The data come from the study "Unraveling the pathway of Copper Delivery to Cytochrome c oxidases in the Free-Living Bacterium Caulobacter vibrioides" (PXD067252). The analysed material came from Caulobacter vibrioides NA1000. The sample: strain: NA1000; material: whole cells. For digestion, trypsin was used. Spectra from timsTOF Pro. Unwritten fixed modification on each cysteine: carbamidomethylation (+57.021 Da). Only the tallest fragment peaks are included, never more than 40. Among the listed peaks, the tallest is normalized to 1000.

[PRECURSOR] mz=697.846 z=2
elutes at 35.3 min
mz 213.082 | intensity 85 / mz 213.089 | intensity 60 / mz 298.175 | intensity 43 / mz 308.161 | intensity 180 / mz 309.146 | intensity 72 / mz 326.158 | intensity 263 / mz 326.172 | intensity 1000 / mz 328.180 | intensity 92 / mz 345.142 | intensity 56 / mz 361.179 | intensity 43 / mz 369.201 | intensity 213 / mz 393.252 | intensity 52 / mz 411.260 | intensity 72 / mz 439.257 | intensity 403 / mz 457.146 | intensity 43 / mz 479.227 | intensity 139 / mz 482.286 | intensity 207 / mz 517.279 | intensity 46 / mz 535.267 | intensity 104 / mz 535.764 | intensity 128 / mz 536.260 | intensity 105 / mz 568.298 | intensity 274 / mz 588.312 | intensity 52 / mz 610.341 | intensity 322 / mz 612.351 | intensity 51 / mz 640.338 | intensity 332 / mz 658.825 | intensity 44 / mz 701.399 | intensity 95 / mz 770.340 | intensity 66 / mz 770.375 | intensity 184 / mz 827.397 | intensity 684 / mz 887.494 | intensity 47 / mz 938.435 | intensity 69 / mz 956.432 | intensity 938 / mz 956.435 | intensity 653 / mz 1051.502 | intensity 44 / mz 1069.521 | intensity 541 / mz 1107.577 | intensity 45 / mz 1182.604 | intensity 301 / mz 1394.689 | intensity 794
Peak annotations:
369.201  y3
482.286  y4
610.341  y6
770.375  y7
827.397  y8
956.435  y9
1069.521  y10
535.267  y10++
1182.604  y11
640.338  y12++
213.089  b2
326.172  b3
439.257  b4
568.298  b5
938.435  y9-H2O
1051.502  y10-H2O
308.161  b3-H2O
298.175  a3
411.260  a4
1394.689  p
535.764  y10++ 13C
Sequence: DPLIEGCGALGHR (confidence 0.99)
Molecular formula: C58H95N19O19S; Cleavages seen: 9 of 12; Specificity: one end was not made by the enzyme